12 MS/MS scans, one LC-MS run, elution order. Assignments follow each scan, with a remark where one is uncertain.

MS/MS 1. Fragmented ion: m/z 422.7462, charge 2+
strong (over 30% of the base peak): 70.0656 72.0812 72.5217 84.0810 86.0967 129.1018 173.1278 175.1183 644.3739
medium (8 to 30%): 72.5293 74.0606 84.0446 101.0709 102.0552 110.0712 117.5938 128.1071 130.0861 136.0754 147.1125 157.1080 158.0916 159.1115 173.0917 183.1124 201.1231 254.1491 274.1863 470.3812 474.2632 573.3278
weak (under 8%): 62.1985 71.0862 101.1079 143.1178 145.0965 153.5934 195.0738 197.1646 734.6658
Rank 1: VTAVLADR (prob. 95%)
Formula: C36H65N11O12
Calculated mass: 843.4814 Da
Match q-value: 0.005
Measured neutral mass: 843.478 Da
Assignments: imm(V) = 72.0812; imm(T) = 74.0606; imm(L/I) = 86.0967; internal-TA-28 = 145.0965; y_1-18 = 157.1080; y_1-17 = 158.0916; internal-TA = 173.0917; a_2 = 173.1278; y_1 = 175.1183; b_2-18 = 183.1124; b_2 = 201.1231; b_3-18 = 254.1491; y_4 = 474.2632; y_5 = 573.3278; y_6 = 644.3739

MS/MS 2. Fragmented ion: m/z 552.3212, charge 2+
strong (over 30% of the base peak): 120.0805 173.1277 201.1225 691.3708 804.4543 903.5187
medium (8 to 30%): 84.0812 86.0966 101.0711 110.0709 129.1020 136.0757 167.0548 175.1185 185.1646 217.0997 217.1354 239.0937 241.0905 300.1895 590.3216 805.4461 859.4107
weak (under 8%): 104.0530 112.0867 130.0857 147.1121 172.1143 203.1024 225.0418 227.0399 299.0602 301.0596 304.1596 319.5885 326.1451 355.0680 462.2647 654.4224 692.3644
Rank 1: TVVITQSSIR (prob. 99%)
Formula: C47H86N14O16
Calculated mass: 1102.6346 Da
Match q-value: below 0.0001
Measured neutral mass: 1102.628 Da
Assignments: imm(L/I) = 86.0966; imm(Q) = 101.0711; imm(R-17) = 112.0867; a_2 = 173.1277; y_1 = 175.1185; b_2 = 201.1225; b_3 = 300.1895; y_4 = 462.2647; y_5 = 590.3216; y_6 = 691.3708; y_7 = 804.4543; y_8 = 903.5187

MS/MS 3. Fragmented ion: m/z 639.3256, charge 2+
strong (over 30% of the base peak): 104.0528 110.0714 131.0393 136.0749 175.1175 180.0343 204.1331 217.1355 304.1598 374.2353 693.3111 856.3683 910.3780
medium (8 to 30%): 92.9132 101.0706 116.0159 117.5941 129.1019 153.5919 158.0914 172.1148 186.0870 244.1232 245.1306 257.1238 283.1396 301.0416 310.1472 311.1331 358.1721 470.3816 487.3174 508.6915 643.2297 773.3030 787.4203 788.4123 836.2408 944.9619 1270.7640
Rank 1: QGAAYGGADIGLGK (prob. 90%)
Formula: C55H88N16O19
Calculated mass: 1276.6412 Da
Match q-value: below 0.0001
Measured neutral mass: 1276.637 Da
Assignments: a_1 = 101.0706; y_1-18 = 129.1019; imm(Y) = 136.0749; a_2 = 158.0914; b_2 = 186.0870; y_2 = 204.1331; b_3 = 257.1238; b_4-18 = 310.1472; b_4-17 = 311.1331; y_4 = 374.2353; y_5 = 487.3174; b_9-18 = 773.3030; y_9 = 787.4203

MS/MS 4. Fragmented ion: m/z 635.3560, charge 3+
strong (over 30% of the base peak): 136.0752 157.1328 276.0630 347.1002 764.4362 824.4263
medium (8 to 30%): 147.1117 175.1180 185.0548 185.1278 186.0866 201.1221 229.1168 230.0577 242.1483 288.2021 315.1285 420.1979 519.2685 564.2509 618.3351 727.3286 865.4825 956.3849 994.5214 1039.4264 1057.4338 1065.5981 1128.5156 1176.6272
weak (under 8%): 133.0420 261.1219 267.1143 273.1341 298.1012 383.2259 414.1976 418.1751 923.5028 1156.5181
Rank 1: AIGQEVLQSLTPGHQVVK (prob. 90%)
Formula: C84H142N24O26
Calculated mass: 1903.0527 Da
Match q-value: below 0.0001
Measured neutral mass: 1903.046 Da
Assignments: y_1 = 147.1117; a_2 = 157.1328; b_2 = 185.1278; b_3 = 242.1483; internal-GQE = 315.1285; internal-GQEV = 414.1976; internal-PGHQ = 420.1979; internal-PGHQVV = 618.3351; y_7 = 764.4362; y_8 = 865.4825; y_10 = 1065.5981; y_11-17 = 1176.6272

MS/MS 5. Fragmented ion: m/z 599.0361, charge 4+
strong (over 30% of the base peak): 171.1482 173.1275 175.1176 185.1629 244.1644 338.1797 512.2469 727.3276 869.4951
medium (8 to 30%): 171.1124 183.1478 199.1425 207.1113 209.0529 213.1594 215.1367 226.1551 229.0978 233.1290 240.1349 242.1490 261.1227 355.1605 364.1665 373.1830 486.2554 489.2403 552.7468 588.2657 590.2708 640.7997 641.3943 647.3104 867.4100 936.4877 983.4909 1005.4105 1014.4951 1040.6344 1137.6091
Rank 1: TPQGQPYLYAVAVYDHHDYR (prob. 90%)
Formula: C110H153N29O32
Calculated mass: 2392.1236 Da
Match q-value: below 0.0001
Measured neutral mass: 2392.115 Da
Assignments: a_2 = 171.1124; y_1 = 175.1176; internal-AVA = 242.1490; y_2 = 338.1797; y_5-18(2+) = 355.1605; y_5(2+) = 364.1665; b_5 = 512.2469; y_8(2+) = 552.7468; y_9(2+) = 588.2657; y_4 = 590.2708; y_5 = 727.3276; y_7 = 1005.4105

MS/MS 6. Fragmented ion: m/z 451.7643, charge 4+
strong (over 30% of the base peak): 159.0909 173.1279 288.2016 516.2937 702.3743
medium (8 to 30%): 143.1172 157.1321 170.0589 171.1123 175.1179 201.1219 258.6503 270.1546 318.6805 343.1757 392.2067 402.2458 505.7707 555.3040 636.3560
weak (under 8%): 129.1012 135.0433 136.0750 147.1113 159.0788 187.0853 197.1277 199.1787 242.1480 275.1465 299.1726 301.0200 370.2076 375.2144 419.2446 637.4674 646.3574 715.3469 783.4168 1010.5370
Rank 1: ALGIAGLVVGGIHDKDLR (prob. 90%)
Formula: C80H138N24O23
Calculated mass: 1803.0367 Da
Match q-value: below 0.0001
Measured neutral mass: 1803.028 Da
Assignments: a_2 = 157.1321; y_1 = 175.1179; b_3 = 242.1480; y_2 = 288.2016; internal-GIAG = 299.1726; y_6(2+) = 392.2067; y_9(2+) = 505.7707; y_10(2+) = 555.3040; y_9 = 1010.5370

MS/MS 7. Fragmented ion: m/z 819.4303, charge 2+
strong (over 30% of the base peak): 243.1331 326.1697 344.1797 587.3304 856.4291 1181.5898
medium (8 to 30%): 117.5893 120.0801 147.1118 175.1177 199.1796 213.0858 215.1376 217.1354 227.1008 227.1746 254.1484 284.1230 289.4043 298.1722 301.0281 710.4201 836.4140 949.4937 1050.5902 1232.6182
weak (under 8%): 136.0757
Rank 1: IETLPEVPGDPAMLR (prob. 90%)
Formula: C72H120N18O23S
Calculated mass: 1636.8494 Da
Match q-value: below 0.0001
Measured neutral mass: 1636.846 Da
Assignments: y_1 = 175.1177; internal-DP = 213.0858; a_2 = 215.1376; internal-PE = 227.1008; b_2 = 243.1331; internal-VPG = 254.1484; internal-DPA = 284.1230; b_3-18 = 326.1697; b_3 = 344.1797; y_5 = 587.3304; y_8 = 856.4291; y_11 = 1181.5898

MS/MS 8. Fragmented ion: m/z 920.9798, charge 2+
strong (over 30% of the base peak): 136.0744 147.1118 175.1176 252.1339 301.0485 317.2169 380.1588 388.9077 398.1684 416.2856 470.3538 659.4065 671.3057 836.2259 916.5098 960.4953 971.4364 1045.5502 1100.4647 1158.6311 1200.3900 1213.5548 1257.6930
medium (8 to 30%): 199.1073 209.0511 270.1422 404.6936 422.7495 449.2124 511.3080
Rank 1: GDAPTAAVLEEGATAAVGIK (prob. 90%)
Formula: C79H133N21O29
Calculated mass: 1839.9578 Da
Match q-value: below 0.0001
Measured neutral mass: 1839.945 Da
Assignments: y_1 = 147.1118; internal-APT-18 = 252.1339; internal-APT = 270.1422; y_3 = 317.2169; y_4 = 416.2856; y_7 = 659.4065; y_10 = 916.5098; y_11 = 1045.5502; y_12 = 1158.6311; y_13 = 1257.6930

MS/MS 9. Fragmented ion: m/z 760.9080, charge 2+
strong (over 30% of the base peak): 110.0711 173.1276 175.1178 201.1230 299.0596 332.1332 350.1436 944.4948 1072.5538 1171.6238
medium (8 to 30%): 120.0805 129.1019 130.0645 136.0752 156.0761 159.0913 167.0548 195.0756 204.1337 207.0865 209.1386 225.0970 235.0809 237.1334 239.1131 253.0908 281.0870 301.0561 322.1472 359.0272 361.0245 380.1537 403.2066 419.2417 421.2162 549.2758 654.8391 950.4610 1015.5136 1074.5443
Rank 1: SIVGTLALC[+57.0215]LMQSK (prob. 60%)
Measured neutral mass: 1519.801 Da
Assignments: y_1-18 = 129.1019; a_2 = 173.1276; b_2 = 201.1230; y_8 = 950.4610

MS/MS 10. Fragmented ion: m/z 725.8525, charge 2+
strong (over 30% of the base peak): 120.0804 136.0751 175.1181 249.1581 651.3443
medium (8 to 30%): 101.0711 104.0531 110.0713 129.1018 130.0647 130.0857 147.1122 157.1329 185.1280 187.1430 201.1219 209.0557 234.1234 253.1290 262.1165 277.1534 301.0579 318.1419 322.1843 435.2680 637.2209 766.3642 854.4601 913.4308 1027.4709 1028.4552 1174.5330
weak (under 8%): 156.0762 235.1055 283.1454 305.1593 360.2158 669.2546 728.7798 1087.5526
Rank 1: IYFNFDTDIFR (prob. 99%)
Formula: C70H95N15O19
Calculated mass: 1449.6929 Da
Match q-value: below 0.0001
Measured neutral mass: 1449.690 Da
Assignments: imm(F) = 120.0804; imm(Y) = 136.0751; y_1 = 175.1181; internal-FN-28 = 234.1234; a_2 = 249.1581; internal-FN = 262.1165; b_2 = 277.1534; y_2-17 = 305.1593; y_2 = 322.1843; y_3 = 435.2680; y_5 = 651.3443; y_6 = 766.3642; y_7 = 913.4308; y_8 = 1027.4709; y_9 = 1174.5330

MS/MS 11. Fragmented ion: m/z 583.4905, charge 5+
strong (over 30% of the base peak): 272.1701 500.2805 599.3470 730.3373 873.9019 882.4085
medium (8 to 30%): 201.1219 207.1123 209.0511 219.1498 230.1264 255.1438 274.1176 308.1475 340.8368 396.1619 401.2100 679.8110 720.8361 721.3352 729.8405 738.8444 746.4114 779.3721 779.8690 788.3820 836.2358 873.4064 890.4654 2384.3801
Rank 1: QFHTFSNDRELTVMGLFGSFVVEPR (prob. 90%)
Formula: C132H197N35O38S
Calculated mass: 2912.4279 Da
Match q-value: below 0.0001
Measured neutral mass: 2912.416 Da
Assignments: internal-TV = 201.1219; y_2-17 = 255.1438; y_2 = 272.1701; b_3-17 = 396.1619; y_3 = 401.2100; y_4 = 500.2805; y_5 = 599.3470; b_11-17(2+) = 679.8110; b_12-18(2+) = 729.8405; b_6-18 = 730.3373; b_12(2+) = 738.8444; y_6 = 746.4114; b_13-18(2+) = 779.3721; b_13-17(2+) = 779.8690; b_13(2+) = 788.3820; b_15-18(2+) = 873.4064; b_15-17(2+) = 873.9019; b_15(2+) = 882.4085; y_8 = 890.4654

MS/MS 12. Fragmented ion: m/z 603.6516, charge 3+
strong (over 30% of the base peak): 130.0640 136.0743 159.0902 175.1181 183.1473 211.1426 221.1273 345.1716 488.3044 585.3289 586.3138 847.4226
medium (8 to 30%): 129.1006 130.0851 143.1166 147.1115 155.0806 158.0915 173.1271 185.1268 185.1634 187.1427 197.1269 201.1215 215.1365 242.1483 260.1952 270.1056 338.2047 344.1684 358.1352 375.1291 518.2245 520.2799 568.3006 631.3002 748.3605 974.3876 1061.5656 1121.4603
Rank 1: TFGTEIVTLVNNEMIK (prob. 90%)
Formula: C80H133N19O26S
Calculated mass: 1807.9390 Da
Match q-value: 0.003
Measured neutral mass: 1807.933 Da
Assignments: y_1-18 = 129.1006; y_1-17 = 130.0851; y_1 = 147.1115; a_2 = 221.1273; y_2 = 260.1952; internal-NNE = 358.1352; internal-NEM = 375.1291; b_5-18 = 518.2245; y_4 = 520.2799; b_6-18 = 631.3002; y_6 = 748.3605; y_7 = 847.4226; y_9 = 1061.5656

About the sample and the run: Sample origin: Nitrospira moscoviensis. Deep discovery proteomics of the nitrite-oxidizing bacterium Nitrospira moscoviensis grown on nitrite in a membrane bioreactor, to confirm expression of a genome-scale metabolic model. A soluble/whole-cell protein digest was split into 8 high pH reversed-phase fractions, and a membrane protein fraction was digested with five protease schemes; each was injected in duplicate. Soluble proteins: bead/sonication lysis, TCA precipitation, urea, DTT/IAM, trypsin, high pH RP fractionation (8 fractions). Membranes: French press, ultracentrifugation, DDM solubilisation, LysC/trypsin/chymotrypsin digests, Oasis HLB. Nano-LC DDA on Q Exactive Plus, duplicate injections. Sample conditions: run type: fraction series; strain: M-1; genome: NZ_CP011801.1; material: cells; medium: NOB mineral salts medium with nitrite; setting: membrane bioreactor, steady state; extract: soluble protein fraction, high pH reversed-phase fractionated; fraction: high pH fraction 8. Proteolysis: trypsin.